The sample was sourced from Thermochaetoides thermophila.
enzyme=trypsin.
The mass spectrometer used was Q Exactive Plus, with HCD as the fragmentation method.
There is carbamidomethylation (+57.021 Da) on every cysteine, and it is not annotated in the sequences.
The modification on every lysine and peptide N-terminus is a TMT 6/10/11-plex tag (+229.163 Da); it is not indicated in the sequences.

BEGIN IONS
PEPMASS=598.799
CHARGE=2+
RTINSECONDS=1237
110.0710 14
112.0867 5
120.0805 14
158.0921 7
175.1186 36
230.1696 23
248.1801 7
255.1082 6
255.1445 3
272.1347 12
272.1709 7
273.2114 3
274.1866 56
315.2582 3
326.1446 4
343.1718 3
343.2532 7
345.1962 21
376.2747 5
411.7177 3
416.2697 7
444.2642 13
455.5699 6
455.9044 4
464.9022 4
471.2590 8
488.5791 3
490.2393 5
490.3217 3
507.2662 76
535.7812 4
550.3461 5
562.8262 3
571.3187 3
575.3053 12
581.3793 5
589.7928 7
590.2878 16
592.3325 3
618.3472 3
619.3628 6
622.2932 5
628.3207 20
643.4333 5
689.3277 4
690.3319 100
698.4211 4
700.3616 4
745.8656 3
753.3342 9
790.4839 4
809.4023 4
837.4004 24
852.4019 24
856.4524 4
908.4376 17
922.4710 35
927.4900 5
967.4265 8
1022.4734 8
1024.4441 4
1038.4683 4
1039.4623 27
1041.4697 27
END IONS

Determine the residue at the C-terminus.
The residue is arginine (R).

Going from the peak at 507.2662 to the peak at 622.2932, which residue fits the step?
Measured gap 115.0270 versus residue mass 115.0269: a match to aspartate (D).

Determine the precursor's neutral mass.
1195.583 Da, the result of (m/z minus 1.00728) times 2.

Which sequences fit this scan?
DVMDFANR
Assignment confidence: 0.99

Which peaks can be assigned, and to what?
mz,ion
690.3319,b4
507.2662,y4
175.1186,y1
837.4004,b5
852.4019,y7
230.1696,intact tag
345.1962,b1
908.4376,b6
590.2878,precursor-NH3(2+)
120.0805,F immonium
444.2642,b2
272.1347,y2-NH3
575.3053,b3
753.3342,y6
1022.4734,b7
158.0921,y1-NH3
589.7928,precursor-H2O(2+)
416.2697,a2
622.2932,y5
490.2393,y4-NH3
112.0867,R-NH3 immonium
809.4023,a5
343.1718,y3-NH3

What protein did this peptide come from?
mitochondrial processing peptidase (CTHT_0055060, G0SBW8, Chaetomium thermophilum), residues 474 to 481.

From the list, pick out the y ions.
y1, y4, y5, y6 and y7.

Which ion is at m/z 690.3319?
The peak at m/z 690.3319 is assigned to b4, which represents the first 4 residues (DVMD), charge 1+.

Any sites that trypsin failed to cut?
None.